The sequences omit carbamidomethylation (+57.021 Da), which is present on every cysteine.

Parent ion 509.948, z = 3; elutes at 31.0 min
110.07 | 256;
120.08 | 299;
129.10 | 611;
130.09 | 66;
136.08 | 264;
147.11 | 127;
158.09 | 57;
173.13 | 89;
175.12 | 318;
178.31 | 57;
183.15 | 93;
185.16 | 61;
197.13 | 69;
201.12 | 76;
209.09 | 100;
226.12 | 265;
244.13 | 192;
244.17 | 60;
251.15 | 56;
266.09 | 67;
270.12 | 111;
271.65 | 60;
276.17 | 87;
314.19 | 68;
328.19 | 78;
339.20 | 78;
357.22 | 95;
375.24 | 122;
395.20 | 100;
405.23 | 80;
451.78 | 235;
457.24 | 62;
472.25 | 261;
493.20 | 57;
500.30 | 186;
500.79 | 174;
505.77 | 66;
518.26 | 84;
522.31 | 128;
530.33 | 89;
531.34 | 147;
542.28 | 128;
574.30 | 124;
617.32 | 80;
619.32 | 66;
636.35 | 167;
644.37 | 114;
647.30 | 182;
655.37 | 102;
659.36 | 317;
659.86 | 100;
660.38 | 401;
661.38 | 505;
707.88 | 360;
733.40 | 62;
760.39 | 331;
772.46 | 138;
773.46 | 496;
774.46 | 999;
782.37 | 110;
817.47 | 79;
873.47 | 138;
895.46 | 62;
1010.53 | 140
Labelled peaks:
* 175.12 = y1 +R
* 518.26 = y4 +VED
* 647.30 = y5 +E
* 760.39 = y6 +L
* 873.47 = y7 +I
* 1010.53 = y8 +H
* 505.77 = y8 2+
* 574.30 = y9 2+ +H
* 707.88 = y12 2+ +PGI
* 472.25 = y12 3+
* 655.37 = b6
* 328.19 = b6 2+
* 158.09 = y1-NH3
* 500.30 = b5-H2O
* 183.15 = a2
* 405.23 = internal PGIH
* 542.28 = internal PGIHH
* 110.07 = imm H
Suggested sequence: IPGIHHILEVEDR [confident]
PTMs: none
Formula: C68H110N20O20
Calculated mass: 1526.8205 Da
Share of listed intensity explained: 28%
Cleavages seen: 8 of 12
Neutral mass: 1526.822 Da
Stretches of unproven order: P2-I4, V10-D12

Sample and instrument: Digested with trypsin. Fragmentation by HCD; spectra measured on Orbitrap Fusion Lumos.